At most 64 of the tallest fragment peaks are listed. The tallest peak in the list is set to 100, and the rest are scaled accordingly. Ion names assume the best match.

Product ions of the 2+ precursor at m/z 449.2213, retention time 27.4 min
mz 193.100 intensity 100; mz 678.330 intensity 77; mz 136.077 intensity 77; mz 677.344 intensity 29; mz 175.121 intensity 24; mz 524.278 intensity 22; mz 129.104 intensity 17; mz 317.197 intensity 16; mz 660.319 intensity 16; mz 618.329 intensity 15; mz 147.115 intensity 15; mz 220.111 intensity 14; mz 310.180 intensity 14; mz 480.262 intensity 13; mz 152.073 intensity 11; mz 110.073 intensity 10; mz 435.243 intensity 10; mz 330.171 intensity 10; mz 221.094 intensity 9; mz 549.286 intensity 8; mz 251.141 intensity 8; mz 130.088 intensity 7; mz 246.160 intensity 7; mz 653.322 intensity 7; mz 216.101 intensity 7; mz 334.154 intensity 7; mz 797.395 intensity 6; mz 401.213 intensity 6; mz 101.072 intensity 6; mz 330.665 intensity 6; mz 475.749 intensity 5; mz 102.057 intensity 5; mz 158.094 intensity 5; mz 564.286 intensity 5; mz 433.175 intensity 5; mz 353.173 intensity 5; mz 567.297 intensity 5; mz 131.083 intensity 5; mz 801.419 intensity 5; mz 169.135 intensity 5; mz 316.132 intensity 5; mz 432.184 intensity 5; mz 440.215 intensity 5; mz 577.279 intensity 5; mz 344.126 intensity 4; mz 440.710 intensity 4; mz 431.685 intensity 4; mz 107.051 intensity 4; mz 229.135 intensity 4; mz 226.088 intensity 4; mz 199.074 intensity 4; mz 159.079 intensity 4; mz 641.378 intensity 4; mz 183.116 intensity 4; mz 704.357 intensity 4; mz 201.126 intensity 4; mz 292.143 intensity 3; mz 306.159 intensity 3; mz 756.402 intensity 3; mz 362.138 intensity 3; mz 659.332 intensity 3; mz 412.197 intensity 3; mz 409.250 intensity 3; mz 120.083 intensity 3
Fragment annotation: 101.072 (immonium Q), 136.077 (immonium Y), 158.094 (y1-NH3), 175.121 (y1), 193.100 (a2), 221.094 (b2), 229.135 (y2-NH3), 246.160 (y2), 317.197 (y3), 330.171 (y6-H2O^2), 330.665 (y6-NH3^2), 412.197 (y7-NH3^2), 440.215 (precursor-H2O^2), 440.710 (precursor-NH3^2), 480.262 (y4), 549.286 (y5), 659.332 (y6-H2O), 660.319 (y6-NH3), 677.344 (y6)
Sequence: GYQS(-h2o)YAAR [probable]
Modified residues: dehydration on S4; Cleavages seen: 6 of 7; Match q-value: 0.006; Observed mass: 896.428 Da

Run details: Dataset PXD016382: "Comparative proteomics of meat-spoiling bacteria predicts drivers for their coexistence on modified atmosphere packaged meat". Sample details: material: bacterial cells; medium: meat simulation medium; time: exponential growth phase. The digesting enzyme was trypsin. Peptides were fragmented with HCD and the spectra were recorded on Q Exactive HF-X.